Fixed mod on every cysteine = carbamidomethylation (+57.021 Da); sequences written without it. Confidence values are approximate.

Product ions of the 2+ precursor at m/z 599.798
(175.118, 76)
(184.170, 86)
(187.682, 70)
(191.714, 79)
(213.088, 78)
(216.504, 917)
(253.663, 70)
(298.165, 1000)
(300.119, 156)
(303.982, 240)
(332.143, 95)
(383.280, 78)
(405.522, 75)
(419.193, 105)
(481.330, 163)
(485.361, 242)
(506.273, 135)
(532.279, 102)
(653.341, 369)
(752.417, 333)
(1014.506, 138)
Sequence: SPDFVFYAPR
P(correct): 99%
Next best: none
Modifications: none | Formula: C58H79N13O15 | Theoretical neutral mass: 1197.5819 Da | Share of listed intensity explained: 26% | Bonds covered: 6 of 9 | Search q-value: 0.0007 | From protein: Moesin b (msnb, E7F638) | Residues: 262-271 | Organism: Danio rerio | Order taken from the database: S1-P2, Y7-P9
Interpreted peaks:
mz,ion
175.118,y1
300.119,b3
506.273,y4
653.341,y5
752.417,y6
1014.506,y8

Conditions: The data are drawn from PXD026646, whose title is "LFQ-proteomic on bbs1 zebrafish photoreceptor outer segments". Material from Danio rerio was analysed. Sample conditions: material: photoreceptor outer segments (retina); genotype: wild type sibling; time: adult, 5 months; extract: sucrose gradient enriched outer segments. Proteolysis: trypsin. Mass spectrometer Q Exactive HF, fragmentation HCD.